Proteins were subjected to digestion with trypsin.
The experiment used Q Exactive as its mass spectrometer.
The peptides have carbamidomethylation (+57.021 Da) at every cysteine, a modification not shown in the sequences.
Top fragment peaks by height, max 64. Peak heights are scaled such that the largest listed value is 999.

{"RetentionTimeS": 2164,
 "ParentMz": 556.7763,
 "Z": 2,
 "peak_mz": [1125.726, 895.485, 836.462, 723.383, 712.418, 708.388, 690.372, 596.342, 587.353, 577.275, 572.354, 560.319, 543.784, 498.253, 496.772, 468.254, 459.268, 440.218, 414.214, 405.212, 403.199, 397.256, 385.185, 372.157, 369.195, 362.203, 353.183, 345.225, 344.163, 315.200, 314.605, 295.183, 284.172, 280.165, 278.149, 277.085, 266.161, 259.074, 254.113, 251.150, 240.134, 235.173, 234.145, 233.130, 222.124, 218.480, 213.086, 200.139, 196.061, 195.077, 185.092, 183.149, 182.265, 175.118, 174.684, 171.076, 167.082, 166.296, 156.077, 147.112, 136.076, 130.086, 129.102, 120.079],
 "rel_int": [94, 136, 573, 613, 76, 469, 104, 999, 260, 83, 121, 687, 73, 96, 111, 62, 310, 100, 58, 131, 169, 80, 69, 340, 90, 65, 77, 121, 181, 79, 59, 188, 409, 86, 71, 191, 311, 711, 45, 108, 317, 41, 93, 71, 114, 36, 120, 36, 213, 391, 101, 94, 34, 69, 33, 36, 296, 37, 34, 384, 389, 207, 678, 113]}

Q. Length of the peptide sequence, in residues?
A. The peptide has 8 residues.

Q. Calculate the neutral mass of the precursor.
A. Using (m/z − 1.00728) × 2, the mass is 1111.538 Da.

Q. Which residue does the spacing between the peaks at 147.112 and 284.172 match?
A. Gap 137.060: histidine (H), residue mass 137.059.

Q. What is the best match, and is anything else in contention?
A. {"EM(ox)IYYLHK": "high"}

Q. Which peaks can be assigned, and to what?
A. {"147.112": "y1", "284.172": "y2", "397.256": "y3", "560.319": "y4", "723.383": "y5", "836.462": "y6", "277.085": "b2", "129.102": "y1-H2O", "130.086": "y1-NH3", "266.161": "y2-H2O", "213.086": "b2-CH4SO", "259.074": "b2-H2O", "372.157": "b3-H2O", "414.214": "YLH internal", "440.218": "IYY internal", "577.275": "YYLH internal", "136.076": "Imm-Y"}

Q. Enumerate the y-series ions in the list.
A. y1, y2, y3, y4, y5 and y6.

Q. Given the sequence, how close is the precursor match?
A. The mass error is +0.7 ppm, as the calculated m/z is 556.7759.

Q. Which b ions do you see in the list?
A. b2.

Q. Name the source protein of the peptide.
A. Merozoite surface protein 1 (MSP1, Q8I0U8), residues 883 to 890.